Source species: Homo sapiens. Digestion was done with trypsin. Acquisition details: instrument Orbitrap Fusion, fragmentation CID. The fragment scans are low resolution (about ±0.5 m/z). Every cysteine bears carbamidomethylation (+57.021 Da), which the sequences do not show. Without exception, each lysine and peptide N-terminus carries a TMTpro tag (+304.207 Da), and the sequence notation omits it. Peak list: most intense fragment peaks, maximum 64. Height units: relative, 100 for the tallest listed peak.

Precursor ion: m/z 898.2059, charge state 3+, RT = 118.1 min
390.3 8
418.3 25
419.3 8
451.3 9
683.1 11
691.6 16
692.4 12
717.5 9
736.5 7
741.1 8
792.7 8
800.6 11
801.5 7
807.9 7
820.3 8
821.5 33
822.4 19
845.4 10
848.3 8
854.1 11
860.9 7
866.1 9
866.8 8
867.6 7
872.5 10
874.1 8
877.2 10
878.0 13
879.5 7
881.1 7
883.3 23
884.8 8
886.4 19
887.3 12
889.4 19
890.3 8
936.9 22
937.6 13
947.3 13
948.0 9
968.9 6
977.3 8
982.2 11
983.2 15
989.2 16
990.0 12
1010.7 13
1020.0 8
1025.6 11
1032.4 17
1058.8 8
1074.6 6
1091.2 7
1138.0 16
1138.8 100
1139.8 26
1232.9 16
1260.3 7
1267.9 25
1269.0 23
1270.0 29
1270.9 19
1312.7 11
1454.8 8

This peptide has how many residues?
17 amino acid residues.

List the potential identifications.
IPDVAPIVSDQKPSVSK (prob. 99%)

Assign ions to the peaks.
- y5, 821.5
- b1, 418.3
- b12 2+, 936.9
- y5 M+1, 822.4
- y14 2+, 1032.4
- y16 2+, 1138.0
- y7 2+, 691.6
- y12 2+, 947.3
- b7, 1010.7
- b5, 800.6
- y1, 451.3
- a1, 390.3
- y9 2+, 792.7
- b1 M+1, 419.3
- b6-H2O, 879.5
- b5 M+1, 801.5

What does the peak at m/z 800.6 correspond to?
The ion b5 accounts for m/z 800.6: the first 5 residues (IPDVA), charge 1+.

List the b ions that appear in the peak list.
b1, b5, b7 and b12.

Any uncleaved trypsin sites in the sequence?
No, none.

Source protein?
NK-tumor recognition protein (NKTR, P30414), residues 312 to 328.